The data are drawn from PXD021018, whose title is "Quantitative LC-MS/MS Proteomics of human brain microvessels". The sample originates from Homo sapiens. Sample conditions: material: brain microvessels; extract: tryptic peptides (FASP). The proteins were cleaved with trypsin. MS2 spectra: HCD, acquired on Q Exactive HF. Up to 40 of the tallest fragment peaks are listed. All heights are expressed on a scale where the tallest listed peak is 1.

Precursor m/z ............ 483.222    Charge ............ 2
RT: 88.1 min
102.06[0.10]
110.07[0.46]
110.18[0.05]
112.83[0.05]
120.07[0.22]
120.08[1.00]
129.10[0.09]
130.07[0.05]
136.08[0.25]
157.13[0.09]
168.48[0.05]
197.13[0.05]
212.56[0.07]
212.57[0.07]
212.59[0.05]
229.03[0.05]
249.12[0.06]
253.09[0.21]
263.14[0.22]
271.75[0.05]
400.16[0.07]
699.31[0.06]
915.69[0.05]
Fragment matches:
120.07	y_1 +T
253.09	b_2 +HD
400.16	b_3 +F
699.31	b_6 +IGE
102.06	y_1-H2O
249.12	y_2-H2O
110.07	imm H
120.08	imm F
Interpretation: HDFIGEFT (prob. 95%)
Calculated mass: 964.4290 Da | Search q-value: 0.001 | Precursor neutral mass: 964.429 Da | Residues whose order the peaks leave open: H1-D2, I4-E6